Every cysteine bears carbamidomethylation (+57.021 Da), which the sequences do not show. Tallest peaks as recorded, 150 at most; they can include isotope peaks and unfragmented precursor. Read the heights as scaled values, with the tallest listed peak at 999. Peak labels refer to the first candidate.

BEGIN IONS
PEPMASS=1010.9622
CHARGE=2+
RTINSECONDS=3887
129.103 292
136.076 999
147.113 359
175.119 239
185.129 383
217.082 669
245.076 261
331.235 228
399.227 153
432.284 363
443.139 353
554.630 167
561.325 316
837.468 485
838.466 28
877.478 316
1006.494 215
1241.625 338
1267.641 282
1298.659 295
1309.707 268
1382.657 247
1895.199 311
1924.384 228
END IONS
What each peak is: [(147.113, "y(1) +K"), (331.235, "y(3) +AL"), (432.284, "y(4) +T"), (561.325, "y(5) +E"), (837.468, "y(7) +YI"), (1241.625, "y(11)"), (1298.659, "y(12) +G"), (245.076, "b(2) +DE"), (129.103, "y(1)-H2O"), (217.082, "a(2)"), (185.129, "int. AL"), (136.076, "immonium Y"), (838.466, "y(7) iso1")]
Peptide candidates:
1) DENGGSYGGPSYYIETALK - 90%
Modifications: none
Molecular formula: C89H129N21O33
Theoretical neutral mass: 2019.9062 Da
Intensity explained: 64%
Protein match: Putative sodium/glutamine symporter GlnT (glnT, A0A0B7GUF9)
Location: 122-140

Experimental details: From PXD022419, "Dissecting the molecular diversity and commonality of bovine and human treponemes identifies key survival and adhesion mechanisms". Experimental condition: material: cell pellet. The proteins were cleaved with trypsin. Acquired on Q Exactive.